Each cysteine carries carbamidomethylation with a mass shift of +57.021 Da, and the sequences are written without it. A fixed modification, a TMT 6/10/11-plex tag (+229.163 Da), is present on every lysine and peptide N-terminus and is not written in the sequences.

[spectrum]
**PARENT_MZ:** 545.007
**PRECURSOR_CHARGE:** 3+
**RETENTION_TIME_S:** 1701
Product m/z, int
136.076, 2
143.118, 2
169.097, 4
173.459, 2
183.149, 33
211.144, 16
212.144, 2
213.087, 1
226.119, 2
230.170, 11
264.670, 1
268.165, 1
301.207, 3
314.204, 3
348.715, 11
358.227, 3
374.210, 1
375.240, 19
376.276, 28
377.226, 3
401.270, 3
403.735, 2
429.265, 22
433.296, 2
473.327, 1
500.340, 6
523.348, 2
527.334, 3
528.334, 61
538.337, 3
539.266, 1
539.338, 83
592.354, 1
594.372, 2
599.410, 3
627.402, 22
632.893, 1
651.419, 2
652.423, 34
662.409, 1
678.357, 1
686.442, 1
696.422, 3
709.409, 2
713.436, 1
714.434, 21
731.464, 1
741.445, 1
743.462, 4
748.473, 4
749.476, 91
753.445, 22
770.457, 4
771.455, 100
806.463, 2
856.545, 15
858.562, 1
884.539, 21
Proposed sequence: AGAVVSGIPLYK - 0.99
Mods: only the fixed ones | Formula: C71[13C]8H131N15[15N]2O19 | Precursor neutral mass: 1631.999 Da | Residues whose order the peaks leave open: none
Peak identities: 136.076 Y immonium | 183.149 internal-IP-CO | 211.144 internal-IP | 230.170 intact tag | 268.165 internal-GIP | 301.207 b1 | 358.227 b2 | 374.210 internal-PLY | 375.240 y4^2+ | 376.276 y1 | 401.270 a3 | 429.265 b3 | 500.340 a4 | 528.334 b4 | 539.338 y2 | 599.410 a5 | 627.402 b5 | 652.423 y3 | 686.442 a6 | 696.422 b6-H2O | 714.434 b6 | 731.464 y4-H2O | 743.462 a7 | 749.476 y4 | 753.445 b7-H2O | 771.455 b7 | 856.545 a8 | 884.539 b8

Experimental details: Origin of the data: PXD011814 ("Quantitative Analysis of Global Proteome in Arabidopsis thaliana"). The sample analysed here came from Arabidopsis thaliana. Sample details: material: seedling. Cleavage enzyme: trypsin. Recorded with HCD fragmentation (instrument: Q Exactive).